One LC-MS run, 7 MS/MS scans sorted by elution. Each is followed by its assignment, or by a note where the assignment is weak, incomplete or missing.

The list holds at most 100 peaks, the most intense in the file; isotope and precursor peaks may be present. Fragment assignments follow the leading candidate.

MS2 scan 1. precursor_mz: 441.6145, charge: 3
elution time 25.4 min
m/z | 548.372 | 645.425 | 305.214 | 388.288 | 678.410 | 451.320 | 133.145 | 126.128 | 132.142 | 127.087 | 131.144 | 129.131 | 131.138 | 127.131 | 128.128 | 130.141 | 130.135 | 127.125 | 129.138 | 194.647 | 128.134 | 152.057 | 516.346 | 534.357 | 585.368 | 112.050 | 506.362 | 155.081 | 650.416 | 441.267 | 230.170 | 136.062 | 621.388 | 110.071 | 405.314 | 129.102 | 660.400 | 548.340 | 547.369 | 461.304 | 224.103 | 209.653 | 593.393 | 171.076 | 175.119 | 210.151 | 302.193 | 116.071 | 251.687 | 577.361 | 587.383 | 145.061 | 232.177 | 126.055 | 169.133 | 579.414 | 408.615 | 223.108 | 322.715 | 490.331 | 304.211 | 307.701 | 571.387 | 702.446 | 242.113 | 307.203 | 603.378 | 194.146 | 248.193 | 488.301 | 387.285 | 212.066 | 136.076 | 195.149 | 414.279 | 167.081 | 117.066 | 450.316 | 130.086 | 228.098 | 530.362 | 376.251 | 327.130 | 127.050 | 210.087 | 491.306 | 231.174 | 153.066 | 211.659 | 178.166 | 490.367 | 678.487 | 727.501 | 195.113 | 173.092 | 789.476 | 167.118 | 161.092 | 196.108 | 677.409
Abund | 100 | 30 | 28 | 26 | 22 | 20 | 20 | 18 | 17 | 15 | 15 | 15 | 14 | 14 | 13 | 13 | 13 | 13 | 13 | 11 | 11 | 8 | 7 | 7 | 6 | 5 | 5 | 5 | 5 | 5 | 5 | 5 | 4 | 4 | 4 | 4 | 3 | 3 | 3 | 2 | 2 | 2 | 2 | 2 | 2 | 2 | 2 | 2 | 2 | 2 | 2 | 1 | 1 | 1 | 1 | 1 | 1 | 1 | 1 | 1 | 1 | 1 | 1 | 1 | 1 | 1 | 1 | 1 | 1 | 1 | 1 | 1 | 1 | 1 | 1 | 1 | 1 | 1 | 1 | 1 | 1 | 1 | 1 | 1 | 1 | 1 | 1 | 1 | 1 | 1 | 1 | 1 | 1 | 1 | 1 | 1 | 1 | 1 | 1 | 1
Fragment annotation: y1 +K(tmtpro) 451.32, y2 +P 548.37, y3 +P 645.43, y4 +G 702.45, y5 +S 789.48, b2 +K(tmtpro)T 534.36, b3 +S 621.39, b4 +G 678.41, y2-H2O 530.36, b2-H2O 516.35, b3-H2O 603.38, b3-H2O(2+) 302.19, b4-H2O 660.40, a1 405.31, a2 506.36, a3 593.39, a4 650.42, internal SG-CO 117.07, internal SG-H2O 127.05, internal GP-CO 127.09, internal SG 145.06, internal GP 155.08, internal PP-CO 167.12, internal PP 195.11, internal SGP-H2O 224.10, internal SGP 242.11, tag ion 305.21, tag reporter 126.13, tag reporter 127.13, tag reporter 127.13, tag reporter 128.13, tag reporter 128.13, tag reporter 129.13, tag reporter 129.14, tag reporter 130.14, tag reporter 130.14, tag reporter 131.14, tag reporter 131.14, tag reporter 132.14, tag reporter 133.15
Proposed sequence: K(tmtpro)TSGPPK(tmtpro), probability 50% or (tmtpro)-KTSGPPK(tmtpro), probability 30%
The doubt is over which residue is modified.

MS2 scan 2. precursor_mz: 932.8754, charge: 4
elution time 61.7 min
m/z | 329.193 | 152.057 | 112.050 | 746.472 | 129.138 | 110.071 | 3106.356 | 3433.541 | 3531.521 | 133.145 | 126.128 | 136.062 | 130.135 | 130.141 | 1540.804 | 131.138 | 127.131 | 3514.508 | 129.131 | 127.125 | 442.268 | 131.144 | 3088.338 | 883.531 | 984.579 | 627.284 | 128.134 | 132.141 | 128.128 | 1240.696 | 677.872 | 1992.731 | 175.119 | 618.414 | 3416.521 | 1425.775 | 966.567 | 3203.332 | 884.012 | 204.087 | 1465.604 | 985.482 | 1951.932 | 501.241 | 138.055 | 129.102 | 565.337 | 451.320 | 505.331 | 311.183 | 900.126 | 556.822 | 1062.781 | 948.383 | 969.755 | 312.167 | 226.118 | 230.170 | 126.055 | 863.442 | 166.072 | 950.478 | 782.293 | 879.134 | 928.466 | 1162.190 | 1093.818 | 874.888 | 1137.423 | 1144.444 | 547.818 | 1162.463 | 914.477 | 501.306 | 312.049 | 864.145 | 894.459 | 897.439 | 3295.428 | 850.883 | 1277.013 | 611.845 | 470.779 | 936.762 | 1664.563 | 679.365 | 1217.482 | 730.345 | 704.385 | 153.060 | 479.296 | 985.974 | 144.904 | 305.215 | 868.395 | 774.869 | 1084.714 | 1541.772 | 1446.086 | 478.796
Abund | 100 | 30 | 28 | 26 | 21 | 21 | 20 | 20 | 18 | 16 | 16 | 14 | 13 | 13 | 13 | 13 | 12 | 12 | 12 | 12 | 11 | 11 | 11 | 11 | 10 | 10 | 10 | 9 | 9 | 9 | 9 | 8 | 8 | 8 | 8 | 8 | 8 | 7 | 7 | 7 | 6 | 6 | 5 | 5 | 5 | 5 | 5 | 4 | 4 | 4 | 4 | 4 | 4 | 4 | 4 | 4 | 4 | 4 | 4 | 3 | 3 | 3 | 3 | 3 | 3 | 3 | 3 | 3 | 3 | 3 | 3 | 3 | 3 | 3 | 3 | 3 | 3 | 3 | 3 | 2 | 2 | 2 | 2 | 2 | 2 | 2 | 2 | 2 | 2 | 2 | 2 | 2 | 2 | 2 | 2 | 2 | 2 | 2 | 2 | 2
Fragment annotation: y1 +R 175.12, y3 +PG 329.19, y5 +GD 501.24, b2 +(tmtpro)-LS 505.33, b3 +L 618.41, b4 +Q 746.47, b5 +H 883.53, b5(2+) 442.27, b6 +T 984.58, b7(2+) +Q 556.82, b8 +Q 1240.70, b9(2+) +N 677.87, b10 +A 1425.78, b11 +D 1540.80, b13(2+) +GQ 863.44, b15(2+) +ED 985.48, y3-H2O 311.18, y3-NH3 312.17, y7-H3PO4 627.28, b6-H2O 966.57, b7-H2O(2+) 547.82, b8-H2O(2+) 611.85, b10-H2O(2+) 704.39, b15-H2O 1951.93, Imm-H 110.07, tag ion 305.22, tag reporter 126.13, tag reporter 127.13, tag reporter 127.13, tag reporter 128.13, tag reporter 128.13, tag reporter 129.13, tag reporter 129.14, tag reporter 130.14, tag reporter 130.14, tag reporter 131.14, tag reporter 131.14, tag reporter 132.14, tag reporter 133.15
Proposed sequence: (tmtpro)-LSLQHTQQNADGQEDGES(ph)ERNS(ph)DGS(ph)GDPGR, probability 80%

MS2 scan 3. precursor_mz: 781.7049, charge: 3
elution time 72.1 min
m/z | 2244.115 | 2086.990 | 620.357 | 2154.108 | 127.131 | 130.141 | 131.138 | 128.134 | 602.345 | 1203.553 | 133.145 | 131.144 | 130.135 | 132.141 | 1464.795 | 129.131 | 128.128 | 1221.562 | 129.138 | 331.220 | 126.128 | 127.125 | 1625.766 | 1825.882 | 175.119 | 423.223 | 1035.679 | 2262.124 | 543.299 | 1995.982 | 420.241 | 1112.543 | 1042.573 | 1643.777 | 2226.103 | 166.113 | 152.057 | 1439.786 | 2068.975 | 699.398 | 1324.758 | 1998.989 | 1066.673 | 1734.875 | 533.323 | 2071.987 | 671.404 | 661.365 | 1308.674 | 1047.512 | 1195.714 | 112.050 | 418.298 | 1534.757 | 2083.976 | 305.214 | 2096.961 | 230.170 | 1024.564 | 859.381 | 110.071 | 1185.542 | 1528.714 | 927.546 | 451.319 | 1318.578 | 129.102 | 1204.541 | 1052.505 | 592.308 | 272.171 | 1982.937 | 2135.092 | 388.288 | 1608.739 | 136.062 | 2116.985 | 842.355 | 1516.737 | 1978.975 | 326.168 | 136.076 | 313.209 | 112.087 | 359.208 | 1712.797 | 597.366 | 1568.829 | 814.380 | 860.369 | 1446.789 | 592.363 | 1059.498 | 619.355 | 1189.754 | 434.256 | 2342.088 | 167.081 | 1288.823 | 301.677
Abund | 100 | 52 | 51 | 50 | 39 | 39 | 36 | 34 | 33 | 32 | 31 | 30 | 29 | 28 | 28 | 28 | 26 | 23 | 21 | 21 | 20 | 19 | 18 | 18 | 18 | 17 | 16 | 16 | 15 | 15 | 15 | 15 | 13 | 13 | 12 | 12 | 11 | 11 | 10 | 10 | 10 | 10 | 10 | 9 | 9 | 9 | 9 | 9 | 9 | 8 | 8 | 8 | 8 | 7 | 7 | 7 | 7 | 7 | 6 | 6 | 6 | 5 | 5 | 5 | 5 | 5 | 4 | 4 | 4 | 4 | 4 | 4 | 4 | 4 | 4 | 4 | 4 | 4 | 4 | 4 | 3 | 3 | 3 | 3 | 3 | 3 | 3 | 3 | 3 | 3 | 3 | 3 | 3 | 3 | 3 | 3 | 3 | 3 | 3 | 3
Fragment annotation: y1 +R 175.12, y2 +R 331.22, y2(2+) 166.11, y4 +PD 543.30, b1 +(tmtpro)-D 420.24, b2 +L 533.32, b3 +S 620.36, b6 +PPL 927.55, b7 +N(deam) 1042.57, y2-H2O 313.21, y7-H3PO4 859.38, y9-H3PO4 1059.50, y11-H3PO4 1203.55, y12-H3PO4 1318.58, y14-H3PO4 1528.71, y15-H3PO4 1625.77, y16-H3PO4 1712.80, y17-H3PO4 1825.88, b3-H2O 602.35, b4-H2O 699.40, b7-H2O 1024.56, a3 592.36, internal PLN(deam) 326.17, internal PPLN(deam) 423.22, Imm-R-NH3 112.09, tag ion 305.21, tag reporter 126.13, tag reporter 127.13, tag reporter 127.13, tag reporter 128.13, tag reporter 128.13, tag reporter 129.13, tag reporter 129.14, tag reporter 130.14, tag reporter 130.14, tag reporter 131.14, tag reporter 131.14, tag reporter 132.14, tag reporter 133.15
Proposed sequence: (tmtpro)-DLSPPLN(deam)GSTVS(ph)C(cam)SPDRR, probability 90%

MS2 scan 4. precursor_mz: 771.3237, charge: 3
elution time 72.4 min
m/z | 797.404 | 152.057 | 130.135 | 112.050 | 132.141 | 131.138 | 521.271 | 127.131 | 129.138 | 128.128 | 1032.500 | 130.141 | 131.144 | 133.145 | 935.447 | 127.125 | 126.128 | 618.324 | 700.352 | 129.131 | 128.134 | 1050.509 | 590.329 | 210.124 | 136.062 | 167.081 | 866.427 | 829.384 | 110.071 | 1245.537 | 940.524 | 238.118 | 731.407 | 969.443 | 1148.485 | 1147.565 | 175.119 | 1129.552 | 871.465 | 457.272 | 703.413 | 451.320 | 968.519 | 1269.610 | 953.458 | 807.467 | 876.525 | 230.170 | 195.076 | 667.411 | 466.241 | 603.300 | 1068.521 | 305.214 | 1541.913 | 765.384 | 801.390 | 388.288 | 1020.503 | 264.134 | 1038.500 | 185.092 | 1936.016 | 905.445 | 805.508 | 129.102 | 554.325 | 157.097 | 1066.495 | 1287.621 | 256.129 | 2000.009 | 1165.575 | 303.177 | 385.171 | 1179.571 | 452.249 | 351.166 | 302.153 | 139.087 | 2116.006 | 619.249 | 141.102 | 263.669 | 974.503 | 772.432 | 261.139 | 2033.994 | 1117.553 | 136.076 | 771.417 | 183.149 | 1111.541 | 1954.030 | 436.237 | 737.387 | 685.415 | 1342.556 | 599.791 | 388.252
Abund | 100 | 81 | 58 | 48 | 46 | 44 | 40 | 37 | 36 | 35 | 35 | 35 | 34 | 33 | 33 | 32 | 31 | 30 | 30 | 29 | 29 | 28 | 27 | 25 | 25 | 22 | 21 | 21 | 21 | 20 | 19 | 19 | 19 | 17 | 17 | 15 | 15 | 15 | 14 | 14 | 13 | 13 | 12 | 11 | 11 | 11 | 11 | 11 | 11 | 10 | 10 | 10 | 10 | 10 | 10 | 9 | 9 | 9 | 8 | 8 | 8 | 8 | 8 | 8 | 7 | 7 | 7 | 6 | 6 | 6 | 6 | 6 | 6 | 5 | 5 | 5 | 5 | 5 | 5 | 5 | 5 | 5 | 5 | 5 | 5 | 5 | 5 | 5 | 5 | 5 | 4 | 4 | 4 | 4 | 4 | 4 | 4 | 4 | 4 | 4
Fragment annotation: y1 +R 175.12, y2 +Q 303.18, y3 +Y 466.24, y4 +H 603.30, y4(2+) 302.15, y5 +P 700.35, y6 +P 797.40, y9 +PSS(ph) 1148.49, y10 +P 1245.54, b1 +(tmtpro)-M(ox) 452.25, b2 +S(ph) 619.25, b4 +PL 829.38, y7-H3PO4 866.43, y8-H3PO4 953.46, y9-H3PO4 1050.51, y10-H3PO4 1147.57, b2-H3PO4 521.27, b3-H3PO4 618.32, b4-H3PO4 731.41, b4-CH4SO 765.38, b6-H3PO4 969.44, b7-H3PO4 1066.50, a4 801.39, Imm-H 110.07, Imm-Y 136.08, tag ion 305.21, tag reporter 126.13, tag reporter 127.13, tag reporter 127.13, tag reporter 128.13, tag reporter 128.13, tag reporter 129.13, tag reporter 129.14, tag reporter 130.14, tag reporter 130.14, tag reporter 131.14, tag reporter 131.14, tag reporter 132.14, tag reporter 133.15
Proposed sequence: (tmtpro)-M(ox)S(ph)PLAS(ph)PPSS(ph)PPHYQR, probability 98%

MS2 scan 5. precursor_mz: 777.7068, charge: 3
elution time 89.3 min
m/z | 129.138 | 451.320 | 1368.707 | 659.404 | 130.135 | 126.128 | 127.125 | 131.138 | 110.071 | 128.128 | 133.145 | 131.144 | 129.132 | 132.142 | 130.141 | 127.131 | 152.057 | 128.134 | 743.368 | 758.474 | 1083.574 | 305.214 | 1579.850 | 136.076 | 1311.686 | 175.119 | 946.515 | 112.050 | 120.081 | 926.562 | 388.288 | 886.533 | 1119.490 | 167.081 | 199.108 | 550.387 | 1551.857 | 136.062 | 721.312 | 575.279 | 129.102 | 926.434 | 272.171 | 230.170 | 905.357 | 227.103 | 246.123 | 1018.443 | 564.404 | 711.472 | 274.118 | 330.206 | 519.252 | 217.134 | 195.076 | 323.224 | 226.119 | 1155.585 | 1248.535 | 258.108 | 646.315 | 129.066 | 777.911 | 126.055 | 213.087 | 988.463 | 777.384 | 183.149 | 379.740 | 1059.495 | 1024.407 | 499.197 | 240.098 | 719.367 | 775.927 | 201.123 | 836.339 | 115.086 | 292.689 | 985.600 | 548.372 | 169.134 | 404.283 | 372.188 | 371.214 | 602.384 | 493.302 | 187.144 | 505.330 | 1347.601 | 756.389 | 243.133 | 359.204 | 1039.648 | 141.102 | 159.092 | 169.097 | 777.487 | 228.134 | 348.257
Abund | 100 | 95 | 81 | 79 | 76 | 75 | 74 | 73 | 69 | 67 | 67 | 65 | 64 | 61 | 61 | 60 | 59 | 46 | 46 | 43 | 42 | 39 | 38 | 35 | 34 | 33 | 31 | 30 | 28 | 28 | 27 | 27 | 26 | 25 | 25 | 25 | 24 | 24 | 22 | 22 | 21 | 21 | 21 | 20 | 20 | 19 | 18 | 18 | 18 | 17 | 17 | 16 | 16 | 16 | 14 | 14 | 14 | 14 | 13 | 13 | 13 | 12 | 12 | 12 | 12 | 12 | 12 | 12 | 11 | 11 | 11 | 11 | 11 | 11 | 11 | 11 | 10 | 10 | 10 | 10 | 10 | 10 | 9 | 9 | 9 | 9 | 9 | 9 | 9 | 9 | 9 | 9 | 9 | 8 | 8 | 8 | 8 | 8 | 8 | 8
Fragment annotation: y1 +R 175.12, y4 +TEN 519.25, y6 +SD 721.31, y7 +D 836.34, b3 +(tmtpro)-PSI 602.38, b4 +G 659.40, b5 +V 758.47, b6 +Q 886.53, b7 +V 985.60, y8-H3PO4 905.36, y9-H3PO4 1018.44, y10-H3PO4 1119.49, y11-H3PO4 1248.54, y12-H3PO4 1347.60, tag ion 305.21, tag reporter 126.13, tag reporter 127.13, tag reporter 127.13, tag reporter 128.13, tag reporter 128.13, tag reporter 129.13, tag reporter 129.14, tag reporter 130.14, tag reporter 130.14, tag reporter 131.14, tag reporter 131.14, tag reporter 132.14, tag reporter 133.15
Proposed sequence: (tmtpro)-PSIGVQVETIS(ph)DSDTENR, probability 98%

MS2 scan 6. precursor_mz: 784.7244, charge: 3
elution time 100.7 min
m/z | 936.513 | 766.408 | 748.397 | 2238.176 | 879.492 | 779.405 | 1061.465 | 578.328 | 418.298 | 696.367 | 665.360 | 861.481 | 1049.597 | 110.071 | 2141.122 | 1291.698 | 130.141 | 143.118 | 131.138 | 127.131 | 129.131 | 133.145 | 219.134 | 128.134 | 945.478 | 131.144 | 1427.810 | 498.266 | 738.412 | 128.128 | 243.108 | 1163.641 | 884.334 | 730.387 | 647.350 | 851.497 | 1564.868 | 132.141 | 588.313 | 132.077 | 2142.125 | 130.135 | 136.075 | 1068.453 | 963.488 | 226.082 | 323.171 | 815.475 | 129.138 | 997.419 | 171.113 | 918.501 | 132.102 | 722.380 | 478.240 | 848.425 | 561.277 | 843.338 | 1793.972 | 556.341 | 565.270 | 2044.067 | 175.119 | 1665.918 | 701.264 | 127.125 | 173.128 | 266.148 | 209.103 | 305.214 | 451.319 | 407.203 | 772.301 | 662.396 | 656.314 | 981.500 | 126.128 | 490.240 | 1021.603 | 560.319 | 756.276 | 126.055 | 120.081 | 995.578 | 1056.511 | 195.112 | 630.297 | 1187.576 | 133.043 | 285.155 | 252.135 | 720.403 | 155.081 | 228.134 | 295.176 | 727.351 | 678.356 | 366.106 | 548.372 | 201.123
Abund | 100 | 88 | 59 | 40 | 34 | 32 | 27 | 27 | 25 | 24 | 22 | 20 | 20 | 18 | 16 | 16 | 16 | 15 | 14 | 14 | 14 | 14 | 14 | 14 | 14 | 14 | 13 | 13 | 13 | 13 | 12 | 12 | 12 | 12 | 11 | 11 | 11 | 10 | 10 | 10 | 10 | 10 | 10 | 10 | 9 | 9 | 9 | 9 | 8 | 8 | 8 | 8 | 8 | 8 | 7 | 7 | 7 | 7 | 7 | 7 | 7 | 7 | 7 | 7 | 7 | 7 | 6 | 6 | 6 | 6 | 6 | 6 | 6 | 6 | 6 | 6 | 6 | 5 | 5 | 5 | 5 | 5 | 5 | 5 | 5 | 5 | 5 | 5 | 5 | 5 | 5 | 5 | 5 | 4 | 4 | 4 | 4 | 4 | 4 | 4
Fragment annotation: y2 +SI 219.13, y5 +HAA 498.27, y7 +PT 696.37, y10 +PST(ph) 1061.47, b1 +(tmtpro)-L 418.30, b2 +C(cam) 578.33, b3 +S 665.36, b4 +T 766.41, b5 +I 879.49, b6 +G 936.51, b7 +L 1049.60, b8 +N 1163.64, b9 +Q 1291.70, y2-H2O 201.12, y7-H2O 678.36, y8-H3PO4 779.41, y10-H3PO4 963.49, b2-H2O 560.32, b3-H2O 647.35, b4-H2O 748.40, b5-H2O 861.48, b6-H2O 918.50, a4 738.41, a5 851.50, a7 1021.60, internal IG-CO 143.12, internal IG 171.11, internal HA 209.10, internal LN 228.13, internal NQ 243.11, internal GLN 285.16, internal PST(ph) 366.11, internal PTHA 407.20, internal PTHAA 478.24, internal PTHAAS 565.27, internal PST(ph)PTH 701.26, Imm-H 110.07, Imm-C(cam) 133.04, tag ion 305.21, tag reporter 126.13, tag reporter 127.13, tag reporter 127.13, tag reporter 128.13, tag reporter 128.13, tag reporter 129.13, tag reporter 129.14, tag reporter 130.14, tag reporter 130.14, tag reporter 131.14, tag reporter 131.14, tag reporter 132.14, tag reporter 133.15
Proposed sequence: (tmtpro)-LC(cam)STIGLNQPST(ph)PTHAASI, probability 95%

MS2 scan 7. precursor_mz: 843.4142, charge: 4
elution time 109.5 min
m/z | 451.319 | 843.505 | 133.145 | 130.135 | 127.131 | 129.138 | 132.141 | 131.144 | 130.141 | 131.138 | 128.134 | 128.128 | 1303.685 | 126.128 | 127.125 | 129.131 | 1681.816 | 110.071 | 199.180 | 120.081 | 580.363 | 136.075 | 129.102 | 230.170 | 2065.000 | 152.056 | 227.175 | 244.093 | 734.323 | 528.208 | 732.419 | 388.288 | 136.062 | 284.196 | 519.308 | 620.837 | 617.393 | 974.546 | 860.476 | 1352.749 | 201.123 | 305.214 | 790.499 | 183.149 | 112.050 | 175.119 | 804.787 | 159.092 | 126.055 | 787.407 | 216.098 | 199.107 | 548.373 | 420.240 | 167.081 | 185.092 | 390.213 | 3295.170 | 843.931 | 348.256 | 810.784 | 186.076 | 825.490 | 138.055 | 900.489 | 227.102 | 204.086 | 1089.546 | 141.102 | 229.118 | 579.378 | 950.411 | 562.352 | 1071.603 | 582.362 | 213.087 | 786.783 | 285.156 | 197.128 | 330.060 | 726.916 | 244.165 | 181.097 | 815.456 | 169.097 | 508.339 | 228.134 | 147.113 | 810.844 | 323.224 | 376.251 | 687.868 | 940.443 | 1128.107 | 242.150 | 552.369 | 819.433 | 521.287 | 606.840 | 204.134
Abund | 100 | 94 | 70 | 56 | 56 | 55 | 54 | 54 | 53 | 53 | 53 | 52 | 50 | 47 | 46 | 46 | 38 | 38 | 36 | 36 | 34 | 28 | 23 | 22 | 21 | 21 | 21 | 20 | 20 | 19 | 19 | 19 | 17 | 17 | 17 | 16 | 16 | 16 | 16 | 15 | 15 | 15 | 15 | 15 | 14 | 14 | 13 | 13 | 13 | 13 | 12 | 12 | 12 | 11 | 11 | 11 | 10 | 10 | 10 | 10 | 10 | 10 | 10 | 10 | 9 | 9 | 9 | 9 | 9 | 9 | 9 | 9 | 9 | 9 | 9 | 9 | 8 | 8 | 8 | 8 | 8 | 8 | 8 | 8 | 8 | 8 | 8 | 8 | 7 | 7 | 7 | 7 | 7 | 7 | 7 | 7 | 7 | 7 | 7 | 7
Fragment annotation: y1 +R 175.12, y7 787.41, y8 +L 900.49, b1 +(tmtpro)-A 376.25, b3 +LQ 617.39, b4 +D 732.42, b5 +Q 860.48, a1 348.26, tag ion 305.21, tag reporter 126.13, tag reporter 127.13, tag reporter 127.13, tag reporter 128.13, tag reporter 128.13, tag reporter 129.13, tag reporter 129.14, tag reporter 130.14, tag reporter 130.14, tag reporter 131.14, tag reporter 131.14, tag reporter 132.14, tag reporter 133.15
Proposed sequence: (tmtpro)-ALQDQVS(ph)SQSADAQEQVEGLLAENNALR isolated at M+2, probability 55% or (tmtpro)-ALQDQVSS(ph)QSADAQEQVEGLLAENNALR isolated at M+2, probability 25% or (tmtpro)-ALQDQVSSQS(ph)ADAQEQVEGLLAENNALR isolated at M+2, probability 10%
The doubt is over which residue is modified.

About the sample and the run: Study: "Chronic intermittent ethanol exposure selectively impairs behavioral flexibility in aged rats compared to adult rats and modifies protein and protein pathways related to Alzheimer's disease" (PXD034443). Species: Rattus norvegicus. Experimental condition: material: hippocampus; time: young adult (8 weeks old at start); extract: phosphopeptide enrichment; tmt mix: ethanol gavage and water gavage rats; fraction: 10. enzyme=trypsin. Tandem mass spectra were obtained on Q Exactive HF.